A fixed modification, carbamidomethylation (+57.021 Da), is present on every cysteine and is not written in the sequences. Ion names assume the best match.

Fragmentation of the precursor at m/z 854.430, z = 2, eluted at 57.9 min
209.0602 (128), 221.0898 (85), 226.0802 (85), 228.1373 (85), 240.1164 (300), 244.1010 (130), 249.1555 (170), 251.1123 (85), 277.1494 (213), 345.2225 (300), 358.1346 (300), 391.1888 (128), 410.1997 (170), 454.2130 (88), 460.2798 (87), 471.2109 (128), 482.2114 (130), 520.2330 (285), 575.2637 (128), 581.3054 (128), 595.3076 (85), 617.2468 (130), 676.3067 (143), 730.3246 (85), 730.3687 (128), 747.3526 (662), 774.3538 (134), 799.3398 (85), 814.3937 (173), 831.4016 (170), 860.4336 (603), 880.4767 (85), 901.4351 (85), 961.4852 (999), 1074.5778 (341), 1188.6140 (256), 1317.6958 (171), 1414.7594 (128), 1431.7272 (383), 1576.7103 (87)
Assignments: 345.22 [y3], 575.26 [y5], 676.31 [y6], 860.43 [y8], 1074.58 [y10], 1188.61 [y11], 1431.73 [y13], 277.15 [b2], 391.19 [b3], 520.23 [b4], 747.35 [b6], 961.49 [b8], 730.32 [y7-17], 617.25 [b5-17], 831.40 [b7-17], 249.16 [a2], 471.21 [internal INEN]
Sequences that fit: {"YINENLTIATDDLGR": "99%"}
Mods: none; Formula: C73H118N20O27; Monoisotopic mass: 1706.8475 Da; Explained intensity: 63%; Protein: T-complex protein 1 subunit alpha (tcp1, A0A060Y028); Organism: Oncorhynchus mykiss; Measured neutral mass: 1706.845 Da

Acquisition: The sample is from Oncorhynchus mykiss. Sample conditions: material: posterior intestinal mucosa; treatment: Yersinia ruckeri biotype 2 (A7959-11) bath exposure; time: 3 days post exposure; extract: FASP tryptic digest. Digestion protease: trypsin. Instrument for these spectra: TripleTOF 5600.